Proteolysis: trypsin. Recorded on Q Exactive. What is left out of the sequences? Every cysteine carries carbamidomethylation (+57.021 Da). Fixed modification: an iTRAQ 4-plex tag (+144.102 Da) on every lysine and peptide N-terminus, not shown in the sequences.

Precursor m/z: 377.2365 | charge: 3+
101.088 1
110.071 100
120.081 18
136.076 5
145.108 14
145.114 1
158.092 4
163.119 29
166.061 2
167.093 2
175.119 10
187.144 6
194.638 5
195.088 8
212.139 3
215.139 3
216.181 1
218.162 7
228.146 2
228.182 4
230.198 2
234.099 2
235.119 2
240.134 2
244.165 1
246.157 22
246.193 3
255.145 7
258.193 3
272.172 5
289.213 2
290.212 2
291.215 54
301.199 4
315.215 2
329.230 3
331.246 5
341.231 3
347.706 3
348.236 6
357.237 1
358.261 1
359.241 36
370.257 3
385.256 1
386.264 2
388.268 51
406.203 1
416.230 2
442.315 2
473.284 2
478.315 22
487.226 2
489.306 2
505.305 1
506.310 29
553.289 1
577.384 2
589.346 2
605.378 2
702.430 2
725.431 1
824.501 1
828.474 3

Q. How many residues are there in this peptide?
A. Its length is 7 residues.

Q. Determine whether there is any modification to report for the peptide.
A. The answer is no.

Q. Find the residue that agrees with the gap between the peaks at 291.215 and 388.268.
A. The separation is 97.053, consistent with proline (P) at residue mass 97.053.

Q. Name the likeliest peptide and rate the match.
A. TIFVHPK
P(correct): 99%

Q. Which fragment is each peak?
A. {"immonium H": 110.07, "y1": 291.22, "y2": 388.27, "b2": 359.24, "b3": 506.31, "a3": 478.32, "b1": 246.16, "immonium F": 120.08, "whole tag": 145.11, "a1": 218.16, "a2": 331.25, "y2 2+": 194.64, "b2-H2O": 341.23, "y2-H2O": 370.26, "int. HP": 235.12, "a4": 577.38, "b4": 605.38}

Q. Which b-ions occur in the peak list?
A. b1, b2, b3 and b4.

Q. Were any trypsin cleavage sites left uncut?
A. Count: 0.

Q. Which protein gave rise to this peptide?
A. Serine protease 42 (Prss42, Q8VIF2), residues 149 to 155.

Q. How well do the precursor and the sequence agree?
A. Computed m/z 377.2372, giving -2.0 ppm error.